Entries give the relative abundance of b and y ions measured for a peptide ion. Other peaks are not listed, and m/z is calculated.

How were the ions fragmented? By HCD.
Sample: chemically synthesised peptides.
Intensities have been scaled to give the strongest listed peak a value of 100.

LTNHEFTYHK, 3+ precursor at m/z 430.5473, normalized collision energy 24
	[588.775:100] (y9(2+))
	[538.251:32] (y8(2+))
	[481.230:18] (y7(2+))
	[695.351:9] (y5)
	[824.394:9] (y6)
	[548.283:8] (y4)
	[147.113:7] (y1)
	[215.139:6] (b2)
	[284.172:6] (y2)
	[447.235:4] (y3)
	[961.453:3] (y7)
	[298.145:2] (b5(2+))
	[348.179:2] (y5(2+))
	[572.265:2] (b9(2+))
	[595.283:2] (b5)
	[274.645:1] (y4(2+))
	[466.241:1] (b4)
	[742.352:1] (b6)

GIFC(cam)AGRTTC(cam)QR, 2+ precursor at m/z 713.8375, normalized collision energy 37
	[175.119:100] (y1)
	[665.304:54] (y5)
	[171.113:47] (b2)
	[564.256:29] (y4)
	[318.181:28] (b3)
	[628.785:24] (y10(2+))
	[475.235:22] (y8(2+))
	[303.178:17] (y2)
	[555.251:15] (y9(2+))
	[964.467:12] (b9)
	[1124.498:12] (b10)
	[762.372:11] (b7)
	[463.208:10] (y3)
	[1252.556:9] (b11)
	[439.717:8] (y7(2+))

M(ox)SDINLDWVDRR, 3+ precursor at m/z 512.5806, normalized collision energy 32
	[537.278:100] (y8(2+))
	[366.201:68] (y5(2+))
	[593.820:66] (y9(2+))
	[651.333:50] (y10(2+))
	[694.849:44] (y11(2+))
	[331.220:35] (y2)
	[480.257:28] (y7(2+))
	[166.114:22] (y2(2+))
	[175.119:18] (y1)
	[423.714:15] (y6(2+))
	[235.075:12] (b2)
	[350.102:5] (b3)
	[731.395:5] (y5)
	[273.161:2] (y4(2+))
	[446.247:2] (y3)
	[690.313:2] (b6)
	[846.422:1] (y6)

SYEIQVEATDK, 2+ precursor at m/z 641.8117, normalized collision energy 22
	[1032.521:100] (y9)
	[790.394:92] (y7)
	[380.145:83] (b3)
	[903.478:83] (y8)
	[251.103:72] (b2)
	[662.336:51] (y6)
	[563.267:36] (y5)
	[493.229:28] (b4)
	[434.225:19] (y4)
	[516.764:13] (y9(2+))
	[621.288:13] (b5)
	[720.356:12] (b6)
	[363.187:11] (y3)
	[598.296:8] (y10(2+))
	[452.243:7] (y8(2+))
	[262.140:6] (y2)
	[849.399:6] (b7)
	[920.436:4] (b8)
	[147.113:3] (y1)
	[395.701:3] (y7(2+))
	[1021.484:3] (b9)
	[1136.511:3] (b10)

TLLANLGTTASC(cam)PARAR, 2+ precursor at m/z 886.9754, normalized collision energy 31
	[175.119:100] (y1)
	[215.139:91] (b2)
	[779.910:89] (y15(2+))
	[1147.564:73] (y11)
	[328.223:62] (b3)
	[687.849:56] (y13(2+))
	[630.828:30] (y12(2+))
	[723.368:27] (y14(2+))
	[1598.832:24] (b16)
	[626.387:21] (b6)
	[817.410:21] (y7)
	[246.156:18] (y2)
	[513.303:17] (b5)

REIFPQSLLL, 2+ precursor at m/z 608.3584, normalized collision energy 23
	[971.531:100] (b8)
	[542.811:53] (b9(2+))
	[486.269:38] (b8(2+))
	[245.186:37] (y2)
	[429.727:33] (b7(2+))
	[858.447:30] (b7)
	[546.303:25] (b4)
	[670.413:15] (y6)
	[771.415:12] (b6)
	[1084.615:12] (b9)
	[386.211:10] (b6(2+))
	[132.102:3] (y1)
	[399.235:3] (b3)
	[817.482:3] (y7)
	[358.270:2] (y3)
	[445.302:2] (y4)

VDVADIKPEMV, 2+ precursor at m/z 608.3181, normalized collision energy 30
	[215.103:100] (b2)
	[902.465:85] (y8)
	[475.222:69] (y4)
	[831.428:54] (y7)
	[314.171:53] (b3)
	[603.317:43] (y5)
	[1001.534:40] (y9)
	[716.401:39] (y6)
	[118.086:21] (y1)
	[249.127:18] (y2)
	[1116.561:18] (y10)
	[500.235:15] (b5)
	[967.509:15] (b9)
	[385.208:8] (b4)
	[613.319:7] (b6)
	[1098.550:6] (b10)
	[501.270:2] (y9(2+))

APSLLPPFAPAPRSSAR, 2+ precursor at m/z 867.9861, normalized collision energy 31
	[627.341:100] (y12(2+))
	[1253.675:51] (y12)
	[369.213:27] (b4)
	[175.119:16] (y1)
	[256.129:14] (b3)
	[482.297:14] (b5)
	[683.883:10] (y13(2+))
	[841.464:9] (y8)
	[1156.622:9] (y11)
	[578.815:6] (y11(2+))
	[169.097:5] (b2)
	[832.468:5] (y16(2+))
	[420.220:4] (y4)
	[740.425:4] (y14(2+))
	[783.941:4] (y15(2+))
	[823.471:3] (b8)
	[894.508:3] (b9)
	[912.501:3] (y9)
	[1366.759:3] (y13)
	[333.188:2] (y3)
	[421.236:2] (y8(2+))
	[673.374:2] (y6)
	[1059.569:2] (y10)
	[1560.853:2] (b16)
	[456.754:1] (y9(2+))
	[1315.752:1] (b13)

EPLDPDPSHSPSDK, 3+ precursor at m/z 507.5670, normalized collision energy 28
	[533.744:100] (y10(2+))
	[427.704:33] (y8(2+))
	[591.257:20] (y11(2+))
	[854.400:15] (y8)
	[647.799:8] (y12(2+))
	[485.217:6] (y9(2+))
	[533.257:4] (y5)
	[446.225:3] (y4)
	[147.113:2] (y1)
	[335.661:2] (y6(2+))
	[670.315:2] (y6)
	[757.348:2] (y7)
	[969.427:2] (y9)

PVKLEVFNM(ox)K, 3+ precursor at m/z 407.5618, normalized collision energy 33
	[555.260:100] (y4)
	[147.113:69] (y1)
	[294.148:62] (y2)
	[408.191:55] (y3)
	[197.128:40] (b2)
	[325.223:35] (b3)
	[567.350:35] (b5)
	[654.328:25] (y5)
	[896.455:25] (y7)
	[438.307:24] (b4)
	[512.778:22] (y8(2+))
	[666.419:18] (b6)
	[333.713:15] (b6(2+))
	[783.371:15] (y6)
	[284.179:14] (b5(2+))
	[278.133:10] (y4(2+))
	[562.313:9] (y9(2+))
	[464.269:8] (b8(2+))
	[813.487:6] (b7)
	[219.657:4] (b4(2+))
	[163.115:1] (b3(2+))
	[327.668:1] (y5(2+))

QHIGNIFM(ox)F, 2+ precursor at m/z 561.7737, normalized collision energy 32
	[663.357:100] (b6)
	[313.122:63] (y2)
	[810.426:61] (b7)
	[166.086:37] (y1)
	[550.273:26] (b5)
	[379.209:18] (b3)
	[266.125:16] (b2)
	[460.190:11] (y3)
	[957.461:9] (b8)
	[332.182:7] (b6(2+))
	[405.716:5] (b7(2+))
	[436.230:2] (b4)